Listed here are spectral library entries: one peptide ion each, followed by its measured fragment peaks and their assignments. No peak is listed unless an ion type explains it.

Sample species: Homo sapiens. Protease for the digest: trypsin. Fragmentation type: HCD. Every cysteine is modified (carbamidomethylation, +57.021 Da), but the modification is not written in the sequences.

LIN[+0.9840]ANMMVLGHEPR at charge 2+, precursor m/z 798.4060
104.053	75	immonium M
110.072	389	immonium H
143.118	60	int(LG-CO)
158.093	88	y1-NH3+
159.077	129	int(N[+0.9840]A-CO)
171.113	79	int(LG)
175.119	387	y1+
187.072	74	int(N[+0.9840]A)
199.181	999	a2+
201.124	136	int(IN[+0.9840]-CO)
227.176	259	b2+
229.118	66	int(IN[+0.9840])
272.172	718	y2+
300.156	116	int(IN[+0.9840]A)
301.115	215	int(N[+0.9840]AN)
401.215	138	y3+
404.228	67	y7++
413.240	61	b4+
432.157	110	int(N[+0.9840]ANM)
538.273	147	y4+
592.289	67	y10++
592.791	67	y10++ isotope
595.295	535	y5+
627.808	136	y11++
676.810	76	y12-NH3++
685.322	517	y12++
708.380	618	y6+
741.866	199	y13++
742.367	203	y13++ isotope
789.363	59	b7+
789.896	87	parent-NH3++
807.449	568	y7+
938.491	628	y8+
1069.534	277	y9+
1183.574	452	y10+
1254.608	92	y11+
1352.613	84	y12-NH3+
1369.638	764	y12+
Probability: 0.99

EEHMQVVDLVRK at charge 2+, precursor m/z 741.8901
101.071	60	immonium Q
110.072	552	immonium H
129.102	100	y1-H2O+
147.112	187	y1+
269.106	95	int(HM)
303.213	71	y2+
378.139	415	b3-H2O+
396.152	720	b3+
509.180	70	b4-H2O+
515.365	437	y4+
527.193	175	b4+
612.849	578	y10++
630.388	227	y5+
637.239	186	b5-H2O+
655.245	87	b5+
668.840	229	b11++
729.459	394	y6+
732.885	615	parent-H2O++
733.384	999	parent-NH3++
754.310	197	b6+
828.534	445	y7+
956.587	593	y8+
968.406	86	b8+
1087.631	502	y9+
Probability: 0.99

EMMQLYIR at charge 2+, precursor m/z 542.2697
101.072	122	immonium Q
102.056	67	a1+
104.053	691	immonium M
136.076	624	immonium Y
158.093	83	y1-NH3+
175.119	729	y1+
233.096	587	a2+
243.080	131	b2-H2O+
261.091	293	b2+
271.177	115	y2-NH3+
288.203	317	y2+
373.190	54	int(MQL)
374.121	277	b3-H2O+
391.148	126	int(MMQ)
403.717	49	y6-NH3++
434.240	70	y3-NH3+
451.267	803	y3+
502.179	116	b4-H2O+
564.351	999	y4+
615.264	52	b5-H2O+
675.383	403	y5-NH3+
692.410	912	y5+
806.423	96	y6-NH3+
823.450	994	y6+
954.491	63	y7+
Probability: 0.99

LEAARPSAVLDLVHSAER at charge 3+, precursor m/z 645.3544
102.056	47	immonium E
110.072	403	immonium H
158.093	134	y1-NH3+
159.077	60	int(SA)
175.120	217	y1+
185.165	247	int(VL-CO)
201.124	68	int(LD-CO)
213.160	108	int(VL)
215.140	223	a2+
225.099	56	int(HS)
229.119	80	int(LD)
243.135	249	b2+
291.144	107	y5-H2O++
300.149	593	y5++
349.684	102	y6++
375.200	103	y3+
398.721	63	b8++
406.226	111	y7++
448.255	141	b9++
462.232	577	y4+
520.284	70	y9++
541.310	70	b5+
562.310	279	b11++
582.263	46	y5-NH3+
599.291	999	y5+
639.353	100	parent-H2O+++
697.378	48	y13++
698.360	420	y6+
796.436	181	b8+
811.445	196	y7+
846.466	302	y16++
867.505	80	a9+
895.502	322	b9+
910.987	152	y17++
926.472	315	y8+
1008.591	66	b10+
1039.558	124	y9+
1123.614	625	b11+
1236.700	177	b12+
1335.768	180	b13+
Probability: 0.99

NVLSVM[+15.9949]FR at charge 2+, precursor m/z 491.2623
175.119	49	y1+
186.123	999	a2+
201.123	21	int(LS)
214.118	349	b2+
305.160	15	y2-NH3+
309.190	17	b3-H2O+
310.175	20	b3-NH3+
322.186	33	y2+
327.202	78	b3+
376.193	22	y6-NH3++
396.222	19	b4-H2O+
405.224	18	y3-CH4SO+
469.221	48	y3+
504.294	37	y4-CH4SO+
568.291	79	y4+
591.324	302	y5-CH4SO+
655.322	400	y5+
704.407	717	y6-CH4SO+
750.391	25	y6-H2O+
751.383	17	y6-NH3+
768.406	750	y6+
Probability: 0.99